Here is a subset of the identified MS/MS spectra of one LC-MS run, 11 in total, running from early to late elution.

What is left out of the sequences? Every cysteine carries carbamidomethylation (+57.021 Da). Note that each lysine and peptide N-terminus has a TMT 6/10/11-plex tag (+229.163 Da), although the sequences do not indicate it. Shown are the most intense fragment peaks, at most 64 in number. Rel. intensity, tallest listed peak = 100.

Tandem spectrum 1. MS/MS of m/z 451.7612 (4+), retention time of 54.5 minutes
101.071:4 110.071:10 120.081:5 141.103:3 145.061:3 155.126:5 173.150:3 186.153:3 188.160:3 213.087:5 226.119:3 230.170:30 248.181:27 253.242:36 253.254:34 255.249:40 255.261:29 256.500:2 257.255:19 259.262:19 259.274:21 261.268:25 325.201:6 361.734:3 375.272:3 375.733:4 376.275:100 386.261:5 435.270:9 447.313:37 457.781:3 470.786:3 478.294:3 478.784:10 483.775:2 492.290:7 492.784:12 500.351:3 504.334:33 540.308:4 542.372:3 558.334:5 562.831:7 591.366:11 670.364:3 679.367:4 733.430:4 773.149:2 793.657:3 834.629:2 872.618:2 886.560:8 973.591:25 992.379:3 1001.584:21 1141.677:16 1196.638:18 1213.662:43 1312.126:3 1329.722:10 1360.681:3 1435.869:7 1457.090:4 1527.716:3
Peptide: RRPQFSPDSGAK
Confidence: 0.99
Explained intensity: 46%; Stretches of unproven order: R1-R2, P3-Q4, P7-D8
Interpreted peaks:
imm Q	101.071
imm F	120.081
whole tag	230.170
b4^3	256.500
b4-17^2	375.733
y1	376.275
y2	447.313
b5^2	457.781
b6-18^2	492.290
b6-17^2	492.784
y3	504.334
b2	542.372
y4	591.366
b10^2	679.367
a6	973.591
b6	1001.584
b8-17	1196.638
b8	1213.662

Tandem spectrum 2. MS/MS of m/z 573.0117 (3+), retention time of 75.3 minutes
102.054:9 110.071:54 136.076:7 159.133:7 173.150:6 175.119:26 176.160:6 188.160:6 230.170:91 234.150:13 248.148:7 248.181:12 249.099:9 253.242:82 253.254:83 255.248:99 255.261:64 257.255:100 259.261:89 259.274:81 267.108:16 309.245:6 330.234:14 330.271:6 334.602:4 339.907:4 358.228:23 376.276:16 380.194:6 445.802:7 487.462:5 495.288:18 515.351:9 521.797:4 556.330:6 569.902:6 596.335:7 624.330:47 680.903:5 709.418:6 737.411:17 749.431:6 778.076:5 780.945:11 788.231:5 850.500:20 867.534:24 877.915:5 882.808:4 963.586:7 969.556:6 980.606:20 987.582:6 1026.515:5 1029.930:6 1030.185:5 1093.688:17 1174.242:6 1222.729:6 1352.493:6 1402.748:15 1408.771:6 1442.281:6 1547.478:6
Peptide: QHEIISTFKR
Confidence: 0.99
Explained intensity: 33%; Stretches of unproven order: S6-K9
Interpreted peaks:
imm E	102.054
imm H	110.071
y1	175.119
whole tag	230.170
b2^2	248.148
a1	330.234
b1	358.228
int(HEI)	380.194
b2	495.288
y2-17	515.351
a3	596.335
b3	624.330
a4	709.418
b4	737.411
b5	850.500
y5	867.534
y6-17	963.586
y6	980.606
y7	1093.688
y8	1222.729

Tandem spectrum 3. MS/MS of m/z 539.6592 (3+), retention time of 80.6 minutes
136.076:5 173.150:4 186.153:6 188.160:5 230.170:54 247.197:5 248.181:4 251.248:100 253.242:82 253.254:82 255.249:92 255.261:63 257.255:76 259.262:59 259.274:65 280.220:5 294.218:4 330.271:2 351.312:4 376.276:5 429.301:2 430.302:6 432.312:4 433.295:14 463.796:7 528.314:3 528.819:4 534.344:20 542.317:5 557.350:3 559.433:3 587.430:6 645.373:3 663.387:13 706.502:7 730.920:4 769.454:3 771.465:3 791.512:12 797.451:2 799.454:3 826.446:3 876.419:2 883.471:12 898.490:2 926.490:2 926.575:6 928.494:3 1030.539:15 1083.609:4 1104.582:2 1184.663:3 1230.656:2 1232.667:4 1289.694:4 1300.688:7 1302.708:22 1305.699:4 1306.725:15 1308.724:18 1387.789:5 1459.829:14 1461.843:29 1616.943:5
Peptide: KFGYETGK
Confidence: 0.90
Explained intensity: 18%; Stretches of unproven order: none
Interpreted peaks:
imm Y	136.076
whole tag	230.170
b1^2	294.218
y1	376.276
y2	433.295
y3	534.344
b5^2	542.317
a1	559.433
b1	587.430
y4-18	645.373
y4	663.387
a2	706.502
b3	791.512
y5	826.446
y6	883.471
y7	1030.539
b5	1083.609
b6	1184.663

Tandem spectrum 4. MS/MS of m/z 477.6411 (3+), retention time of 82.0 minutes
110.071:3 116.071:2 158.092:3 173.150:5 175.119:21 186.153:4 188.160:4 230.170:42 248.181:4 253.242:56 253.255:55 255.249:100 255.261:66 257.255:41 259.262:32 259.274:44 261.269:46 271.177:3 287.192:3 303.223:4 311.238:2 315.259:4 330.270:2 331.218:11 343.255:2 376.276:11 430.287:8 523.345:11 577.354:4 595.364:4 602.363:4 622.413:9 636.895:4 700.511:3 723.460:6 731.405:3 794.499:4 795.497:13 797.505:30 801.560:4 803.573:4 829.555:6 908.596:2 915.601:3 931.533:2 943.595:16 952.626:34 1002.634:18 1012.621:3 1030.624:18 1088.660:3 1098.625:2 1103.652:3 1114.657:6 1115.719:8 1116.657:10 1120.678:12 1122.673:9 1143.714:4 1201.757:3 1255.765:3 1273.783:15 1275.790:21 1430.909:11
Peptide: LKENSLIR
Confidence: 0.90
Explained intensity: 20%; Stretches of unproven order: none
Interpreted peaks:
y1-17	158.092
y1	175.119
whole tag	230.170
y2-17	271.177
a1	315.259
b1	343.255
y5	602.363
b2	700.511
y6	731.405
a3	801.560
b3	829.555
a4	915.601
b4	943.595
a5	1002.634
b5-18	1012.621
b5	1030.624
y7	1088.660
a6	1115.719
b6	1143.714
precursor	1430.909

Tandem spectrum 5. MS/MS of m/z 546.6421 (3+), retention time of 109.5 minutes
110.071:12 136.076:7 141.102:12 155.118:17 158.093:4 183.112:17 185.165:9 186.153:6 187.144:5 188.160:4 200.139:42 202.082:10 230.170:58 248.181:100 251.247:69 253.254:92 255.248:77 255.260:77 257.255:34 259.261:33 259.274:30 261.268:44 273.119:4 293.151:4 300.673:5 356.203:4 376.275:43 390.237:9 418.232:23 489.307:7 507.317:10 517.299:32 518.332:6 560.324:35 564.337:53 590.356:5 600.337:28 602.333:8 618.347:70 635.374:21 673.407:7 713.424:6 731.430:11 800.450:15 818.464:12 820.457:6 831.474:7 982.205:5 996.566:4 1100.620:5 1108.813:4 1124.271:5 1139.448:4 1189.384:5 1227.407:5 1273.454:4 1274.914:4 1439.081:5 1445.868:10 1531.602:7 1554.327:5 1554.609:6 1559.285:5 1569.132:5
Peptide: GMVTISNAAGMK
Confidence: 0.99
Explained intensity: 33%; Stretches of unproven order: G1-M2, N7-A8
Interpreted peaks:
whole tag	230.170
int(SNA)	273.119
y1	376.275
a2	390.237
b2	418.232
a3	489.307
y2	507.317
b3	517.299
y3	564.337
a4	590.356
b4-18	600.337
y10-17^2	602.333
b4	618.347
y4	635.374
b5-18	713.424
b5	731.430
b6-18	800.450
b6	818.464
y6	820.457

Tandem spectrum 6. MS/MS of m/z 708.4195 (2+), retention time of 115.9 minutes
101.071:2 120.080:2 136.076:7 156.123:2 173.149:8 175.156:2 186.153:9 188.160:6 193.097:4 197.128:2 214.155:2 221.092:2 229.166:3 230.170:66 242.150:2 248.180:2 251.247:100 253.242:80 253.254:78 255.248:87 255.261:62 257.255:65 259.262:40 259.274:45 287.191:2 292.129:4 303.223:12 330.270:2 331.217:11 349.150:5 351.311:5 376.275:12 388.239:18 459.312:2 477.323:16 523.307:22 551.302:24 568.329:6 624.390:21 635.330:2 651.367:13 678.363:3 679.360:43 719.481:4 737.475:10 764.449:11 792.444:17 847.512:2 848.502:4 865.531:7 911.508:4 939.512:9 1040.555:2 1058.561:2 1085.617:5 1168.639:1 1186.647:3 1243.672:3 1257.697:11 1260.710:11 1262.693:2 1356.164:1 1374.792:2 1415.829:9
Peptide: TGYQLFTK
Confidence: 0.99
Explained intensity: 34%; Stretches of unproven order: none
Interpreted peaks:
imm Q	101.071
imm F	120.080
imm Y	136.076
whole tag	230.170
a1	303.223
b1	331.217
int(GYQ)	349.150
y1	376.275
b2	388.239
y2-18	459.312
y2	477.323
a3	523.307
b3	551.302
y3	624.390
a4	651.367
b4	679.360
y4	737.475
a5	764.449
b5	792.444
y5-17	848.502
y5	865.531
b6	939.512
b7	1040.555
y7	1085.617
precursor	1415.829

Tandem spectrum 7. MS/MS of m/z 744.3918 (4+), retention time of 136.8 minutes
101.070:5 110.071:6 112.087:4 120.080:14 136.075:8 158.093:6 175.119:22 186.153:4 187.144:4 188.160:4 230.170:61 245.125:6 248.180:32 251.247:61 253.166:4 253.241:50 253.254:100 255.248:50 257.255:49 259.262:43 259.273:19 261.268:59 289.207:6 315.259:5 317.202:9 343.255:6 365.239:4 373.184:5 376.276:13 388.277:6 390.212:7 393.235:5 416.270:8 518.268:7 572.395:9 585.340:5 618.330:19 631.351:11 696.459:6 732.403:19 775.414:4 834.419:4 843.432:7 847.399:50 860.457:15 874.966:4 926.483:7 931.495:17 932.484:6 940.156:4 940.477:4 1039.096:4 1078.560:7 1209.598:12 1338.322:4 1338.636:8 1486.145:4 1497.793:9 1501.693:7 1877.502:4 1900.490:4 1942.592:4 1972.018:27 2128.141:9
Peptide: SVSDNDIRKYEMFAQTLQQSR
Confidence: 0.99
Explained intensity: 37%; Stretches of unproven order: S3-D4, N5-D6, I7-K9, Q19-S20
Interpreted peaks:
imm Q	101.070
imm R-17	112.087
imm F	120.080
imm Y	136.075
y1-17	158.093
y1	175.119
whole tag	230.170
y2-17	245.125
a1	289.207
b1	317.202
y3-17	373.184
a2	388.277
y3	390.212
b2	416.270
y4	518.268
b4	618.330
y5	631.351
y6	732.403
y7-17	843.432
b6	847.399
y7	860.457
b11-17^2	874.966
y8	931.495
b12-17^2	940.477
y9	1078.560
y10	1209.598
y11	1338.636
y12	1501.693
y15	2128.141

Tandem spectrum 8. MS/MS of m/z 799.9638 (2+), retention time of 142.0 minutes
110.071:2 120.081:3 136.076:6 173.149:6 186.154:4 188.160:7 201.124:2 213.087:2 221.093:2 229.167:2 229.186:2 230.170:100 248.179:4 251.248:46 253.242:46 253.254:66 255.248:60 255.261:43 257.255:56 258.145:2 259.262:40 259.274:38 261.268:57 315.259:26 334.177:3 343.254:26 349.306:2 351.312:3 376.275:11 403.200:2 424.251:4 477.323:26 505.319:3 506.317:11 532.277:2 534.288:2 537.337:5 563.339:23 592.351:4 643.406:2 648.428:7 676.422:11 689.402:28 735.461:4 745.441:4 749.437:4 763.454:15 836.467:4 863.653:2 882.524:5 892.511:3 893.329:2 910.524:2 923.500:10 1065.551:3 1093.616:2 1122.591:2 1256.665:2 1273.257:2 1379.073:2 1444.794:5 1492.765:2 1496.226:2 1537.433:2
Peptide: IYGISFPDTK
Confidence: 0.99
Explained intensity: 39%; Stretches of unproven order: none
Interpreted peaks:
imm F	120.081
imm Y	136.076
whole tag	230.170
int(GIS)	258.145
a1	315.259
int(YGI)	334.177
b1	343.254
y1	376.275
y2	477.323
b2	506.317
b3	563.339
y3	592.351
a4	648.428
b4	676.422
y4	689.402
a5	735.461
b5-18	745.441
b5	763.454
y5	836.467
a6	882.524
b6-18	892.511
b6	910.524
y6	923.500
y8	1093.616
b8	1122.591
y9	1256.665

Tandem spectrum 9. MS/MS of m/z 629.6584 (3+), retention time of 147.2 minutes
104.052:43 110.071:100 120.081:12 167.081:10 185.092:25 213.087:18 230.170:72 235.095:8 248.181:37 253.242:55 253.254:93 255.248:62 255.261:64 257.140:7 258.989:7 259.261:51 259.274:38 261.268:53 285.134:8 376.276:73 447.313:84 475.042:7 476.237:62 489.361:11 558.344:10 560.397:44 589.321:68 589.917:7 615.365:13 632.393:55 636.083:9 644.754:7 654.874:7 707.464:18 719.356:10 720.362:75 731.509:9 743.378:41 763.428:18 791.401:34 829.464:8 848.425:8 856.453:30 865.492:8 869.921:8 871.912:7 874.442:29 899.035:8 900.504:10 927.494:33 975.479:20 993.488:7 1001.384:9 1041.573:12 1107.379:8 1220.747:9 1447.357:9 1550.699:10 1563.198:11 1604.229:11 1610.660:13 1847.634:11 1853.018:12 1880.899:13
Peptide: MDLMATTMMGQAK
Confidence: 0.99
Explained intensity: 38%; Stretches of unproven order: M1-D2, G10-Q11
Interpreted peaks:
imm M	104.052
whole tag	230.170
y1	376.276
y2	447.313
b2	476.237
y3-17	558.344
b3	589.321
y4-17	615.365
y4	632.393
b4	720.362
y5	763.428
b5	791.401
b6-18	874.442
b7-18	975.479
b7	993.488

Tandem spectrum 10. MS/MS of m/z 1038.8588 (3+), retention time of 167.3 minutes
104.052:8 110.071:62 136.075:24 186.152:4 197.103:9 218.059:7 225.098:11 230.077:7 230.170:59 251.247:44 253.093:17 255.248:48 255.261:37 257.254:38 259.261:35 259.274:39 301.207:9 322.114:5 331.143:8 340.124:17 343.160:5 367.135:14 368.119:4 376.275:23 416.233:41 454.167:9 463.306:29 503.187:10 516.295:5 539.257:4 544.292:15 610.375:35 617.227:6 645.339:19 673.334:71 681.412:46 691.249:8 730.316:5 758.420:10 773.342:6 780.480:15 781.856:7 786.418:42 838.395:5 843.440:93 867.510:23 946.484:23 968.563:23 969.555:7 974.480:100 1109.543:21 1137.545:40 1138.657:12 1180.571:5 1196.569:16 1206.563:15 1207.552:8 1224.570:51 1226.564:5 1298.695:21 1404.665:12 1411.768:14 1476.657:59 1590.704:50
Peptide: ADQEIGMYSHDNIICGITSVAFSK
Confidence: 0.99
Explained intensity: 78%; Stretches of unproven order: H10-D11, G16-I17
Interpreted peaks:
imm M	104.052
imm H	110.071
imm Y	136.075
int(SH-28)	197.103
int(CG)	218.059
int(SH)	225.098
int(DN)	230.077
whole tag	230.170
int(HD)	253.093
b1	301.207
int(SHD-18)	322.114
int(ICG)	331.143
int(SHD)	340.124
int(DNI)	343.160
int(HDN)	367.135
y1	376.275
b2	416.233
int(SHDN)	454.167
y2	463.306
int(YSHD)	503.187
a3	516.295
b3	544.292
y3	610.375
a4	645.339
b4	673.334
y4	681.412
b11-17^2	730.316
a5	758.420
y5	780.480
b5	786.418
b6	843.440
y6	867.510
a7	946.484
y7	968.563
b7	974.480
a8	1109.543
b8	1137.545
y9	1138.657
b9-18	1206.563
b9-17	1207.552
b9	1224.570
y10	1298.695
y11	1411.768
b11	1476.657
b12	1590.704

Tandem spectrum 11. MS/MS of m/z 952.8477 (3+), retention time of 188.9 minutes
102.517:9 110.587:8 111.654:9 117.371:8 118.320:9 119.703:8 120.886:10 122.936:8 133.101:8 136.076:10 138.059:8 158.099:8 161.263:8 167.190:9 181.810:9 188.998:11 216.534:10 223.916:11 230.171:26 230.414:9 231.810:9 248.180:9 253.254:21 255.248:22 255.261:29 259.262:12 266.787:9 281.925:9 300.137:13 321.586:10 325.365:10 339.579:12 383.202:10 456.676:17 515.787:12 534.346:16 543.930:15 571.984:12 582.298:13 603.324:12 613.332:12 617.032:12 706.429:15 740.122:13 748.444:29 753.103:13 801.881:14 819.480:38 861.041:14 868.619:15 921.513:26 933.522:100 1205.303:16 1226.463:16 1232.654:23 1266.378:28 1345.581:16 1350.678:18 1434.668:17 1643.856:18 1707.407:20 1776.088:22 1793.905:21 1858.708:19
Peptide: LLYEANPMAYLVEQAGGTATTGK
Confidence: 0.90
Explained intensity: 30%; Stretches of unproven order: L1-E4, P7-A9, Y10-A15, G16-T18, A19-T20, T21-K23
Interpreted peaks:
imm Y	136.076
whole tag	230.171
int(PMA)	300.137
y3	534.346
y5	706.429
b4	748.444
b5	819.480
y8	921.513
b6	933.522
b9	1232.654

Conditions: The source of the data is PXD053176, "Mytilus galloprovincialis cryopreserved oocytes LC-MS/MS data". The biological source of the sample is Mytilus galloprovincialis. Sample conditions: material: oocytes; multiplexed conditions: seawater control, DMSO 1.5 M, ethylene glycol 1.5 M, each cryoprotectant with flash freezing or monitored slow freezing; fraction: 7. Cleavage enzyme: trypsin. Measurements were performed with LTQ Orbitrap Elite as the instrument.